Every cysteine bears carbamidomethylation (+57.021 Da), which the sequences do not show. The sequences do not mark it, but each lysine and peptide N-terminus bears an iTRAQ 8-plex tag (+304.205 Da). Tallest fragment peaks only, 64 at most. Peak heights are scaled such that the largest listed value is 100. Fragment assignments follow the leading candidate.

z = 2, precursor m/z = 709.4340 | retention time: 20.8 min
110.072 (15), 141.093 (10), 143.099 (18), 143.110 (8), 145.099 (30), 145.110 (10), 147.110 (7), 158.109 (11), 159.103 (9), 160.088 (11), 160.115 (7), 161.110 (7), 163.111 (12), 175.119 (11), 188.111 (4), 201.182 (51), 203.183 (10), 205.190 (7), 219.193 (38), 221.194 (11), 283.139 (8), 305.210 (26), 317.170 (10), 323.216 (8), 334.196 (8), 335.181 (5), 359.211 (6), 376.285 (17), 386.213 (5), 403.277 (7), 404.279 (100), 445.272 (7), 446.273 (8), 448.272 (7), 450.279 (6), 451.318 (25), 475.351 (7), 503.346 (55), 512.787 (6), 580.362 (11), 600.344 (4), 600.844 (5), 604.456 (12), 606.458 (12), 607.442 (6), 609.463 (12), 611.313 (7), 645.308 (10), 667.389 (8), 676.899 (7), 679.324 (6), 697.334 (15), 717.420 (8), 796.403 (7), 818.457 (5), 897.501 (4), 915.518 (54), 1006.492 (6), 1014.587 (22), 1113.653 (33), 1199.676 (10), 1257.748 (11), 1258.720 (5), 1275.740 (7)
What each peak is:
| m/z | ion |
|---|---|
| 110.072 | immonium H |
| 305.210 | cleaved tag |
| 376.285 | a1 |
| 404.279 | b1 |
| 451.318 | y1 |
| 475.351 | a2 |
| 503.346 | b2 |
| 580.362 | y2 |
| 717.420 | y3 |
| 818.457 | y4 |
| 897.501 | y5-H2O |
| 915.518 | y5 |
| 1014.587 | y6 |
Top candidate: VVPTHEK
Chance of being right: 98%
Modifications: only the fixed ones; Chemical formula: C50[13C]14H108N16[15N]2O17; Mass error: -1.1 ppm; From protein: Coatomer subunit gamma (C7M84_020386, A0A423SC55); Organism: Penaeus vannamei; Precursor neutral mass: 1416.853 Da; Stretches of unproven order: none

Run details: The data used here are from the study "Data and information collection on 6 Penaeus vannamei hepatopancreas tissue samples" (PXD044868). The analysed material came from Penaeus vannamei. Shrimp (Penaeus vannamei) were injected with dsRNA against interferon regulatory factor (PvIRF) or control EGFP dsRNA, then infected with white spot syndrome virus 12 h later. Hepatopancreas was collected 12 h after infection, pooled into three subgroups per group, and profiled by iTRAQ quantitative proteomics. Sample details: material: hepatopancreas; treatment: white spot syndrome virus infection; time: 12 h post infection. Cleaved with trypsin. Instrument = Q Exactive HF.